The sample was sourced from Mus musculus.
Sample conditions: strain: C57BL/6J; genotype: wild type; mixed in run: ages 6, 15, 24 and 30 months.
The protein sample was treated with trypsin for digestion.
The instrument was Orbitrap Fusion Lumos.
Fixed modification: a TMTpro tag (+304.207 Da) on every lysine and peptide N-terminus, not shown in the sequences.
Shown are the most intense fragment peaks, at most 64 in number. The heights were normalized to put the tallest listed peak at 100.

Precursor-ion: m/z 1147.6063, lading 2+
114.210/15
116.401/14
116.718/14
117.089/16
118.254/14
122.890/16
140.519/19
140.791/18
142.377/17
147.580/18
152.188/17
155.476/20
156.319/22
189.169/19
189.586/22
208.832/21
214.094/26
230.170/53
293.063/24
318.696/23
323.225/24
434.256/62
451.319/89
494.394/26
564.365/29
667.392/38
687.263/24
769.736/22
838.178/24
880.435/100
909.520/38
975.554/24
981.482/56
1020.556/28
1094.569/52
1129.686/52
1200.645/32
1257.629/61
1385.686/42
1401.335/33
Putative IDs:
#1 ELW(diox)DTLYQLETDK (85%)
Modified residues: dioxidation on W3
Theoretical neutral mass: 2293.1975 Da
Precursor error: +0.2 ppm
Bond coverage: 8 of 12
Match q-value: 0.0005
Precursor neutral mass: 2293.198 Da
Marked peaks:
- 451.319: y1
- 667.392: y3
- 909.520: y5
- 1200.645: y7
- 434.256: b1
- 880.435: b4
- 981.482: b5
- 1094.569: b6
- 1257.629: b7
- 1385.686: b8
- 1020.556: y6-NH3